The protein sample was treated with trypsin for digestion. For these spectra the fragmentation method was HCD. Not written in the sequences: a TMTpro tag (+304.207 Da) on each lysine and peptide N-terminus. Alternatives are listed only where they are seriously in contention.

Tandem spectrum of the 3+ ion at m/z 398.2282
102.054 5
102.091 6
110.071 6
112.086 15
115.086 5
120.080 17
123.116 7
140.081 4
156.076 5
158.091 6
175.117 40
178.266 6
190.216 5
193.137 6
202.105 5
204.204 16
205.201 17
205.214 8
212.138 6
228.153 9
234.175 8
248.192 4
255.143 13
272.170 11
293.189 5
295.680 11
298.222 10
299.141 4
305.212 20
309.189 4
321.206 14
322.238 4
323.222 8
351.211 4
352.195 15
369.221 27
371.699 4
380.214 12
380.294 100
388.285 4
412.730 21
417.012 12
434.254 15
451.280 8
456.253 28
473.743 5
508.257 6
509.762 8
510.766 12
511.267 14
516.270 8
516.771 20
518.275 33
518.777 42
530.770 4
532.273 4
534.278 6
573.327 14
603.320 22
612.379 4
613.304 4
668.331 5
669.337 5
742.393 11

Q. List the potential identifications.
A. ERFSPPR
Match probability: 99%
Alternative assignments: n/a

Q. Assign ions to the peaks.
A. 102.05 (imm E); 112.09 (imm R-NH3); 120.08 (imm F); 158.09 (y1-NH3); 175.12 (y1); 255.14 (y2-NH3); 272.17 (y2); 295.68 (b2 2+); 305.21 (intact tag); 351.21 (y3-H2O); 352.20 (y3-NH3); 369.22 (y3); 371.70 (y6-NH3 2+); 380.21 (y6 2+); 412.73 (b4 2+); 434.25 (b1); 456.25 (y4); 573.33 (b2-NH3); 603.32 (y5); 742.39 (y6-NH3)

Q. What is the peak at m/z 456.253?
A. At m/z 456.253: y4, corresponding to the last 4 residues (SPPR), charge 1+.

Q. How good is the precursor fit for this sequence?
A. Theoretical m/z = 398.2301, thus error = -4.8 ppm.